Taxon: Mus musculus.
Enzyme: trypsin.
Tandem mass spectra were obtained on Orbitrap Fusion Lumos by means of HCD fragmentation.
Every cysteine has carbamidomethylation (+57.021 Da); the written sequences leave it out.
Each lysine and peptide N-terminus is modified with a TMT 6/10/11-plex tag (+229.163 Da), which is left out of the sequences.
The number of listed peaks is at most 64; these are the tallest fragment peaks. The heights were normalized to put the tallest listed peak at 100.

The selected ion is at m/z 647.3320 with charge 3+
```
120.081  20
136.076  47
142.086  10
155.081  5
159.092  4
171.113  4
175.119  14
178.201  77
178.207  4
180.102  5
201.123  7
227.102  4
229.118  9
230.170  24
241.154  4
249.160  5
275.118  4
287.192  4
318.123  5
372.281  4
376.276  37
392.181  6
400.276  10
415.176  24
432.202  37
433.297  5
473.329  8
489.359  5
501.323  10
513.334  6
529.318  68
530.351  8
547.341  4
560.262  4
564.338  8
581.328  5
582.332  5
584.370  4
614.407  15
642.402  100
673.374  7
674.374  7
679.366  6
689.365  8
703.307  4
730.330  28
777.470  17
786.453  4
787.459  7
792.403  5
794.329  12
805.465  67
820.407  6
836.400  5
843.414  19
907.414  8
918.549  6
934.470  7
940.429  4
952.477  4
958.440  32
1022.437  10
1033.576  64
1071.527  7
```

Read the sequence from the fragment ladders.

The precursor, m/z 647.3320 with charge state 3+, has neutral mass 1938.974 Da.

y series (read from the C-terminus; start 19.018, water plus a proton):
y1 175.119: +156.101 = R
y3 432.202: +257.083 = a gap that could be C(+57.02) + P, or E + Q
y4 560.262: +128.060 = Q
y6 794.329: +234.067 = a gap that could be M(+15.99) + S
y7 907.414: +113.085 = L/I
y8 1022.437: +115.023 = D
Last y ion to MH+: 917.54 = a gap of unknown composition

Series: b; read from: N-terminus; start: a proton (1.007):
b1 287.192: +286.185 = G with the terminal +229.16
b2 400.276: +113.084 = L/I
b3 529.318: +129.042 = E
b4 642.402: +113.084 = L/I
b5 805.465: +163.063 = Y
b6 918.549: +113.084 = L/I
b7 1033.576: +115.027 = D

That gives GLELYLDL[234.067 Da]Q[257.083 Da]R; these steps do not settle the rest. L stands for leucine or isoleucine, which have the same mass.

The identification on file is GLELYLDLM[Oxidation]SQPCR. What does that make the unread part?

234.067 = M[Oxidation]S (calculated 234.067)
257.083 = PC[Carbamidomethyl] (calculated 257.083)
Its calculated mass is 1938.975 Da, and the precursor gives 1938.974.

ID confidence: confident
Identified fragments: 642.402 is b(4), 529.318 is b(3), 805.465 is b(5), 1033.576 is b(7), 136.076 is imm(Y), 432.202 is y(3), 958.440 is y(8)-CH4SO, 730.330 is y(6)-CH4SO, 230.170 is whole tag, 415.176 is y(3)-NH3, 843.414 is y(7)-CH4SO, 777.470 is a(5), 614.407 is a(4), 175.119 is y(1), 794.329 is y(6), 1022.437 is y(8), 400.276 is b(2), 501.323 is a(3), 229.118 is int. LD, 907.414 is y(7), 1071.527 is y(9)-CH4SO, 787.459 is b(5)-H2O, 201.123 is int. LD-CO, 918.549 is b(6), 392.181 is int. YLD, 318.123 is y(2)-NH3, 372.281 is a(2), 287.192 is b(1), 560.262 is y(4)